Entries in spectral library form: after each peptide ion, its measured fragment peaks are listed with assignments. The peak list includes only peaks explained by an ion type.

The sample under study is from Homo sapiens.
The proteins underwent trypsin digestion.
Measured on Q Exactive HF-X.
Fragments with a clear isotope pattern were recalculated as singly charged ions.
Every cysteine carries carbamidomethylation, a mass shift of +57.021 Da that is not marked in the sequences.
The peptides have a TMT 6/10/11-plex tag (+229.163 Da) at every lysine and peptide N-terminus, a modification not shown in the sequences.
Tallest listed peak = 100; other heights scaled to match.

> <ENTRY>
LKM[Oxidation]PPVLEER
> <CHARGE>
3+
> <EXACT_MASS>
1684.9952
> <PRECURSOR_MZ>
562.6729
230.1710	100 (intact tag)
175.1195	63 (y1)
304.1627	53 (y2)
672.5194	42 (a2)
1076.7266	36 (b6-CH4SO)
700.5144	33 (b2)
847.5502	20 (b3)
1189.8121	18 (b7-CH4SO)
315.2604	17 (a1)
343.2539	15 (b1)
839.4653	12 (y7)
102.0552	9 (immonium E)
158.0929	8 (y1-NH3)
287.1359	7 (y2-NH3)
742.4112	7 (y6)
Assignment confidence: 0.99